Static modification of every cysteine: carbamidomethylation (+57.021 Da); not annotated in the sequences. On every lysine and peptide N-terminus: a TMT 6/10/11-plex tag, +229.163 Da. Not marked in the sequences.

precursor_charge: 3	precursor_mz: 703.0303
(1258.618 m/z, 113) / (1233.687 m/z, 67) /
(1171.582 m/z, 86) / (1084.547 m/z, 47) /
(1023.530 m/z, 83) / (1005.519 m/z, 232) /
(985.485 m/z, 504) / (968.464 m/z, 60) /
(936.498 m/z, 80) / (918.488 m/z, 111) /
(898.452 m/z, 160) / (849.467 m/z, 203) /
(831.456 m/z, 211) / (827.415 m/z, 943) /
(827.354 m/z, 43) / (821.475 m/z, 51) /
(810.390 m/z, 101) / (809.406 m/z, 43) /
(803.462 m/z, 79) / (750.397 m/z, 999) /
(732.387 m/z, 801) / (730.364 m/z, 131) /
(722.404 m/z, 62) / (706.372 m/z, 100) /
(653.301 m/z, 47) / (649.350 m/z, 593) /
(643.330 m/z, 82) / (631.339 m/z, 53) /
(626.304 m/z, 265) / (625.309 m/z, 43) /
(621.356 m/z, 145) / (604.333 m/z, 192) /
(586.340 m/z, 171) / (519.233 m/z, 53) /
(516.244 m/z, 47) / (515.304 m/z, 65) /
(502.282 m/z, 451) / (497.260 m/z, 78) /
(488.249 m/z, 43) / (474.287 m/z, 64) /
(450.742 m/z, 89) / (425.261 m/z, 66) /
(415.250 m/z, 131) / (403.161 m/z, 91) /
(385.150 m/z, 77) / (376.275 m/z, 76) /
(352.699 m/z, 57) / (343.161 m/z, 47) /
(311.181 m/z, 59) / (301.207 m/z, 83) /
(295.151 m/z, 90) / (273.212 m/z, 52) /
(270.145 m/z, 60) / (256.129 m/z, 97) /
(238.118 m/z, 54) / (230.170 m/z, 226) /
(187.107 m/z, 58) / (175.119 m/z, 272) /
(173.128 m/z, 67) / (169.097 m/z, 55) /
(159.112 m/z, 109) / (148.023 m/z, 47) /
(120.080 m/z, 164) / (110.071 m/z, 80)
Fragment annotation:
mz,ion
175.119,y1
425.261,y3
643.330,y4
730.364,y5
827.415,y6
898.452,y7
985.485,y8
1084.547,y9
1171.582,y10
1258.618,y11
301.207,b1
415.250,b2
502.282,b3
649.350,b4
750.397,b5
849.467,b6
936.498,b7
1023.530,b8
295.151,y2-NH3
626.304,y4-NH3
809.406,y6-H2O
810.390,y6-NH3
968.464,y8-NH3
631.339,b4-H2O
732.387,b5-H2O
831.456,b6-H2O
918.488,b7-H2O
1005.519,b8-H2O
273.212,a1
474.287,a3
621.356,a4
722.404,a5
821.475,a6
159.112,internal VS-CO
169.097,internal AP
187.107,internal VS
238.118,internal SAP-H2O
256.129,internal SAP
343.161,internal SAPS
385.150,internal PSW(diox)-H2O
403.161,internal PSW(diox)
516.244,internal PSW(diox)L
653.301,internal PSW(diox)LH
110.071,immonium H
120.080,immonium F
230.170,cleaved tag
Peptide matches: {"ANSFTVSSVSAPSW(diox)LHR": "90%"}
Modifications: dioxidation on W14; Molecular formula: C90[13C]4H144N25[15N]O29; Theoretical neutral mass: 2106.0697 Da; Precursor mass error: -0.3 ppm; Share of listed intensity explained: 86%; Protein match: Vigilin (Hdlbp, Q8VDJ3); Protein positions: 361-377; Taxon: Mus musculus

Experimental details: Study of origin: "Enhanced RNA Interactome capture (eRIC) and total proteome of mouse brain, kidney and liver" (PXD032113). Taxon: Mus musculus. Sample details: strain: C57BL/6J; genotype: wild type. Proteins were digested with trypsin. Data were collected on Orbitrap Fusion Lumos.